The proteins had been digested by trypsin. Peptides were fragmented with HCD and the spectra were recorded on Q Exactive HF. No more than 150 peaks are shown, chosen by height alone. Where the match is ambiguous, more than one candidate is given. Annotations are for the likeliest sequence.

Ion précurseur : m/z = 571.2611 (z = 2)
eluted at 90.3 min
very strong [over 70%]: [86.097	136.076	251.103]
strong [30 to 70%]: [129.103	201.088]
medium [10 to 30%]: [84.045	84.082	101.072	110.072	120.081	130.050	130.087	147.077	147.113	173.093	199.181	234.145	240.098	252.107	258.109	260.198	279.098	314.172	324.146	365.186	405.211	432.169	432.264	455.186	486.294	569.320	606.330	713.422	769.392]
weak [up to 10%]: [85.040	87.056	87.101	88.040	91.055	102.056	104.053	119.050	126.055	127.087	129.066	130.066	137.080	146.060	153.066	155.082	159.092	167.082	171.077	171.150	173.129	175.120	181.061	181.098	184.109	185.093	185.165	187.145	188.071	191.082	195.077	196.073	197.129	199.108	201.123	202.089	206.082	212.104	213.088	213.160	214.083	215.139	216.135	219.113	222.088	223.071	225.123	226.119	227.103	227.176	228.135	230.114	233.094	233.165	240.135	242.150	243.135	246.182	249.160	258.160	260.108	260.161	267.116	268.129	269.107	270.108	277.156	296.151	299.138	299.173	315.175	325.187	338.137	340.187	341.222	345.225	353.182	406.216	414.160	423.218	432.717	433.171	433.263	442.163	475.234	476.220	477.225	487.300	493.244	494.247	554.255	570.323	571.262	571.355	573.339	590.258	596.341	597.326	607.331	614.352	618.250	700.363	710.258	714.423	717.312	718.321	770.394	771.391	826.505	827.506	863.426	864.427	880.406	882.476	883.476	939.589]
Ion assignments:
* 84.082 = imm(K-NH3)
* 88.040 = a1
* 104.053 = imm(M)
* 110.072 = imm(H)
* 129.103 = y1-H2O
* 130.087 = y1-NH3
* 136.076 = imm(Y)
* 137.080 = imm(Y) isotope
* 147.113 = y1
* 159.092 = imm(W)
* 246.182 = y2
* 251.103 = a2
* 252.107 = a2 isotope
* 279.098 = b2
* 423.218 = internal-HWV
* 432.169 = internal-YMH
* 432.264 = y3
* 433.171 = internal-YMH isotope
* 433.263 = y3 isotope
* 442.163 = b3
* 455.186 = internal-MHW
* 554.255 = internal-MHWV
* 569.320 = y4
* 570.323 = y4 isotope
* 571.262 = precursor++
* 618.250 = internal-YMHW
* 700.363 = y5
* 710.258 = b5
* 863.426 = y6
* 864.427 = y6 isotope
Match: DYYMHWVK
Confidence in the match: confident, 99%
Modified residues: none
Precursor error: +1.2 ppm
Share of listed intensity explained: 37%
Bond coverage: 6 of 7
Precursor neutral mass: 1140.508 Da